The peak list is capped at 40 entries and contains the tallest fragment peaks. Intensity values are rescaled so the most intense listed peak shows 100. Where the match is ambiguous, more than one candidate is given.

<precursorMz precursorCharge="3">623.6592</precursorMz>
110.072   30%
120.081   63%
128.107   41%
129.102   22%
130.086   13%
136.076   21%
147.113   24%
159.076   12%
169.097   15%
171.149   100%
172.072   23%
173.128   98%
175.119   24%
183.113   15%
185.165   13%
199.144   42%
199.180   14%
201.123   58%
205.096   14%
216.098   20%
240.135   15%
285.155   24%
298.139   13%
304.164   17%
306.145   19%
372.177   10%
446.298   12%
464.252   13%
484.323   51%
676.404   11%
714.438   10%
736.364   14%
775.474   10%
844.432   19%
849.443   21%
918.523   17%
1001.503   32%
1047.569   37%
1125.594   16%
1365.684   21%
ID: VTGFVLGGHGDDMVPLVR
Match confidence: 85%
Mods: none
Formula: C83H133N23O24S
Protein match: Malate dehydrogenase (mdh, P49814)
Specificity: one end was not made by the enzyme
Peak identities: immonium H = 110.072; immonium F = 120.081; a2 = 173.128; y1 = 175.119; b2-18 = 183.113; b2 = 201.123; b3-18 = 240.135; internal GFV = 304.164; internal TGF = 306.145; y4 = 484.323; y6 = 714.438; y9 = 1001.503; y13 = 1365.684

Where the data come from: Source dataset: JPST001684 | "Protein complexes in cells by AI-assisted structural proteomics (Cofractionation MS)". The sample was obtained from Bacillus subtilis subsp. subtilis str. 168. Recorded for this sample: strain: 168. Protease used: trypsin. For these measurements the instrument was Q Exactive.